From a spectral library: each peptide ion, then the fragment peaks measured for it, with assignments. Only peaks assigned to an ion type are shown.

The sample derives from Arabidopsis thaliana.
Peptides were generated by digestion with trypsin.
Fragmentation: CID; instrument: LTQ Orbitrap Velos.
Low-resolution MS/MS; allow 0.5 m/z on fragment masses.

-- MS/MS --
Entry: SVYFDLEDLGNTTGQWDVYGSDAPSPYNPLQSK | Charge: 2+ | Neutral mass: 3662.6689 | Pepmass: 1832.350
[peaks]
* 572.5 <18> y5
* 686.5 <39> y6
* 854.4 <8> b7
* 946.6 <27> y8
* 951.4 <14> b8-H2O
* 1064.6 <7> b9-H2O
* 1082.6 <8> b9
* 1121.6 <10> b10-H2O
* 1130.7 <60> y10
* 1131.7 <21> y10 isotope
* 1184.7 <7> y11-NH3
* 1201.8 <70> y11
* 1202.7 <24> y11 isotope
* 1316.8 <10> y12
* 1385.8 <7> y13-H2O
* 1403.8 <20> y13
* 1404.8 <9> y13 isotope
* 1442.8 <24> y14-H2O
* 1460.9 <97> y14
* 1461.9 <17> y14 isotope
* 1605.9 <12> y15-H2O
* 1624.0 <100> y15
* 1625.0 <42> y15 isotope
* 1723.0 <20> y16
* 1724.1 <16> y16 isotope
* 1838.0 <11> y17
* 1839.0 <12> y17 isotope
How sure: firm